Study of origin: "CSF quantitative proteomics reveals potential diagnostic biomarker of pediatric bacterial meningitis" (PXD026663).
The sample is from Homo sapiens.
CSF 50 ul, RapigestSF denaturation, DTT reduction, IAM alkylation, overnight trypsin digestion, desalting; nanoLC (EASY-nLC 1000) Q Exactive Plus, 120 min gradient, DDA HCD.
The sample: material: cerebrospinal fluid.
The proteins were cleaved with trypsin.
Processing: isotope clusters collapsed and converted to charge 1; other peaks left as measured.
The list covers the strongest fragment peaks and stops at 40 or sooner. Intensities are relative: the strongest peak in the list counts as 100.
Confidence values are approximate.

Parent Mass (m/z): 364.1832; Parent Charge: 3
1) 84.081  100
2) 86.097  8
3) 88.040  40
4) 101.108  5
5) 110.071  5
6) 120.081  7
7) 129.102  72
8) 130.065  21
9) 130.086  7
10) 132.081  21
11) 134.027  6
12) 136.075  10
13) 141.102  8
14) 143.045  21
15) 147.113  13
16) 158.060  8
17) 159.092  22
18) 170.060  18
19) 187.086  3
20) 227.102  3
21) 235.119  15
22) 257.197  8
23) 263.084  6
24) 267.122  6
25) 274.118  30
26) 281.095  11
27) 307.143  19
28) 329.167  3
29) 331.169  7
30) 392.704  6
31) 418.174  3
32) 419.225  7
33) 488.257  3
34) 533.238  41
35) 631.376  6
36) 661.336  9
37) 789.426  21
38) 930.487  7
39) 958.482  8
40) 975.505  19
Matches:
#1 DWKKPEC[Carbamidomethyl]K (high)
Mods: carbamidomethylation on C7 | Chemical formula: C48H75N13O14S | Matched intensity: 70% | Bond coverage: 6 of 7 | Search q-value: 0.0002 | From protein: Retinoic acid receptor responder protein 2 (RARRES2, Q99969) | Residues: 81-88 | Protein's organism: Homo sapiens | Neutral mass: 1089.528 Da
What each peak is:
| m/z | ion |
|---|---|
| 147.113 | y1 |
| 307.143 | y2 |
| 533.238 | y4 |
| 267.122 | y4(2+) |
| 661.336 | y5 |
| 331.169 | y5(2+) |
| 789.426 | y6 |
| 975.505 | y7 |
| 488.257 | y7(2+) |
| 392.704 | b6(2+) |
| 129.102 | y1-H2O |
| 130.086 | y1-NH3 |
| 418.174 | y3-H2O |
| 958.482 | y7-NH3 |
| 88.040 | a1 |
| 274.118 | a2 |
| 227.102 | int. PE |
| 257.197 | int. KK |
| 84.081 | immonium K-NH3 |
| 101.108 | immonium K |
| 159.092 | immonium W |